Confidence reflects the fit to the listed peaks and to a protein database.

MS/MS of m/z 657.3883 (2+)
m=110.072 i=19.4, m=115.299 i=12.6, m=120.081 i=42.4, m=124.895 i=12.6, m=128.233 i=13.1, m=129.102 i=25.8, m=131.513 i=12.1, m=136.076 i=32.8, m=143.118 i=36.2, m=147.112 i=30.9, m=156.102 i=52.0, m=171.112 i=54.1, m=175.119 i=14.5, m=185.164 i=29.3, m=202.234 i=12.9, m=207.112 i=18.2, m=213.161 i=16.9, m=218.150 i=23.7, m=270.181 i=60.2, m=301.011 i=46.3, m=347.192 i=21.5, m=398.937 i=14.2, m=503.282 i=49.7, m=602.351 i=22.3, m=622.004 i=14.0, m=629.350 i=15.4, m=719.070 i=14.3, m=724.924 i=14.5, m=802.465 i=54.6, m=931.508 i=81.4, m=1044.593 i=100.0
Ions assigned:
ion	m/z
y1 +K	147.11
y2 +A	218.15
y3 +E	347.19
y5 +GV	503.28
y6 +V	602.35
y7 +K(lac)	802.47
y8 +E	931.51
y9 +L	1044.59
b2 +GI	171.11
b3 +V	270.18
y1-H2O	129.10
a2	143.12
int(IV-CO)	185.16
int(IV)	213.16
Potential peptides:
1) GIVLEK(lac)VGVEAK (probable)
Theoretical neutral mass: 1312.7602 Da; Backbone bonds with an ion: 9 of 11; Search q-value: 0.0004; Protein: Small ribosomal subunit protein uS12 (LOC113206598, A0A6J1SBG6); Protein positions: 49-60; Stretches of unproven order: G1-I2, G8-V9

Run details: This sample is of Frankliniella sp. BIOUG14947-G11 origin. Survey of lysine lactylation across the proteome of the western flower thrips, a vector of plant viruses. Whole thrips proteins were digested and lactylated peptides were enriched with an anti-lactyllysine antibody; there are no experimental groups. Recorded for this sample: material: whole insect; extract: anti-lactyllysine immunoaffinity enrichment. The peptides come from proteins digested with trypsin. MS instrument: Q Exactive HF | fragmentation: HCD.